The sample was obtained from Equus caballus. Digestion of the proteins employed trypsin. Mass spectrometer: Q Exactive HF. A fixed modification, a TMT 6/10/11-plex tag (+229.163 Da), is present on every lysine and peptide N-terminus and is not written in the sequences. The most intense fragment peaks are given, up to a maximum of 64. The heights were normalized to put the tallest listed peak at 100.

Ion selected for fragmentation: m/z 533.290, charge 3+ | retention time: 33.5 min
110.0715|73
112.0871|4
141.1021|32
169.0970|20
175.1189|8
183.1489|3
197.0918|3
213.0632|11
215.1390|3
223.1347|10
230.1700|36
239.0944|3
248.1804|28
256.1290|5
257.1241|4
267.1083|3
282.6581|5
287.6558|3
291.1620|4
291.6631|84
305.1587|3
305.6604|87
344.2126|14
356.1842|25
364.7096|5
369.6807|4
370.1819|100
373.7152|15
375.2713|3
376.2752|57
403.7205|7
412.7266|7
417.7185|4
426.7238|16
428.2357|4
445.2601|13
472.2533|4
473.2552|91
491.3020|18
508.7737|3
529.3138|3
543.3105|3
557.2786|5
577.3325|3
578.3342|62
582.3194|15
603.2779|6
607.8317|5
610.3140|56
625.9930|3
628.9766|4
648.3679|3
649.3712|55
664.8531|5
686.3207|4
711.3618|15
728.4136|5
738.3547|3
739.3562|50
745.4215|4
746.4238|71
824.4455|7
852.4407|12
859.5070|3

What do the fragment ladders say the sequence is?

Precursor m/z = 533.290, charge = 3+, neutral mass = 1596.848 Da.

Beginning at water plus a proton (19.018), read the y ions from the C-terminus:
y1 376.2752: +357.2574 = K(+229.16)
y2 491.3020: +115.0268 = D
y3 578.3342: +87.0322 = S
y4 649.3712: +71.0370 = A
y5 746.4238: +97.0526 = P
y6 859.5070: +113.0832 = L/I
Gap between the last y ion and the whole peptide (MH+): 738.35 = a gap of unknown composition

b series, reading in from the N-terminus, initial value a proton (1.007):
b1 344.2126: +343.2053 = N with the terminal +229.16
b2 473.2552: +129.0426 = E
b3 610.3140: +137.0588 = H
b4 739.3562: +129.0422 = E
b5 852.4407: +113.0845 = L/I

Matched to NEHELPASDK, 1596.851 Da calc. Note that the steps do not separate L from I.

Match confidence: 99%
Assignments:
- H immonium, 110.0715
- int(PA-CO), 141.1021
- int(PA), 169.0970
- intact tag, 230.1700
- int(PAS), 256.1290
- int(EH), 267.1083
- b3++, 305.6604
- b1, 344.2126
- y5-H2O++, 364.7096
- b4++, 370.1819
- y5++, 373.7152
- y1, 376.2752
- b5-H2O++, 417.7185
- b5++, 426.7238
- a2, 445.2601
- b2, 473.2552
- y2, 491.3020
- y3, 578.3342
- a3, 582.3194
- b3, 610.3140
- y4, 649.3712
- a4, 711.3618
- y5-H2O, 728.4136
- b4, 739.3562
- y5, 746.4238
- a5, 824.4455
- b5, 852.4407
- y6, 859.5070